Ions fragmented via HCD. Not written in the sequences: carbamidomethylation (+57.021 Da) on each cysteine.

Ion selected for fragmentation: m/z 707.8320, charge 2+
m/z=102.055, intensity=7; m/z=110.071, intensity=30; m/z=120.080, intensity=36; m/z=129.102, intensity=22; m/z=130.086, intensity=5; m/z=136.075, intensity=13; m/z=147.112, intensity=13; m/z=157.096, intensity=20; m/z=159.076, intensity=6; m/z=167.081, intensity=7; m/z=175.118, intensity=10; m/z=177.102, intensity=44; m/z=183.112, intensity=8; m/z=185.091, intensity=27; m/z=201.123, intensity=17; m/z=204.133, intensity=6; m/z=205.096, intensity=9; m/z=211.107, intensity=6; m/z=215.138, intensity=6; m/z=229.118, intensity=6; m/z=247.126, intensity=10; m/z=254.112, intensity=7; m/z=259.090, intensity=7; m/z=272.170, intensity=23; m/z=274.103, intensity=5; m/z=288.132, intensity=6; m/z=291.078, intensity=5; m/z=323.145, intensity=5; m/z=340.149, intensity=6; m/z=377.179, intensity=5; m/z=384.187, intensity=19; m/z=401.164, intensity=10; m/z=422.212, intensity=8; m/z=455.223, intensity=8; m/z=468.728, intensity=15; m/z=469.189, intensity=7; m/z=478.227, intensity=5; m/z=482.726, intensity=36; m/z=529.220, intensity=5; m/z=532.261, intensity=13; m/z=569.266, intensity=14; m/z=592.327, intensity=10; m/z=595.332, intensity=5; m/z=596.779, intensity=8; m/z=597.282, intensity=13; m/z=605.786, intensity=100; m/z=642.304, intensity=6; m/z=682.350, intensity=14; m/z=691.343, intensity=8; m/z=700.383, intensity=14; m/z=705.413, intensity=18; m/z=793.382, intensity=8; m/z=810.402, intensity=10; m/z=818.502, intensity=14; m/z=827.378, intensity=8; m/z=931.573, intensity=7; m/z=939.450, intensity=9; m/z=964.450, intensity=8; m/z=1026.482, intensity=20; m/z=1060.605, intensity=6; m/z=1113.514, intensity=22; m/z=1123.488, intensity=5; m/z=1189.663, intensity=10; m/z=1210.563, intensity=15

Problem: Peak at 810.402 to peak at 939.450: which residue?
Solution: gap=129.048; residue=glutamate (E); residue mass=129.043

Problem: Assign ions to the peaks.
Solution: 102.055 imm(E), 110.071 imm(H), 120.080 imm(F), 157.096 internal PS-CO, 167.081 internal PS-H2O, 177.102 a2, 185.091 internal PS, 205.096 b2, 229.118 y2-H2O, 247.126 y2, 323.145 internal NAH, 384.187 y3, 401.164 internal PSSE, 422.212 internal NAHV, 455.223 y4, 529.220 internal PSSEQ, 569.266 y5, 596.779 y11-H2O++, 605.786 y11++, 642.304 internal PSSEQL, 682.350 y6, 793.382 y7-NH3, 810.402 y7, 939.450 y8, 1026.482 y9, 1113.514 y10, 1210.563 y11

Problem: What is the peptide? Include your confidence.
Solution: GFPSSEQLNAHVE
Match probability: 0.99

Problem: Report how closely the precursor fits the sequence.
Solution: Referenced to the computed m/z of 707.8335, the error is -2.1 ppm.

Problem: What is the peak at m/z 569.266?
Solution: The peak at m/z 569.266 is assigned to y5, which represents the last 5 residues (NAHVE), charge 1+.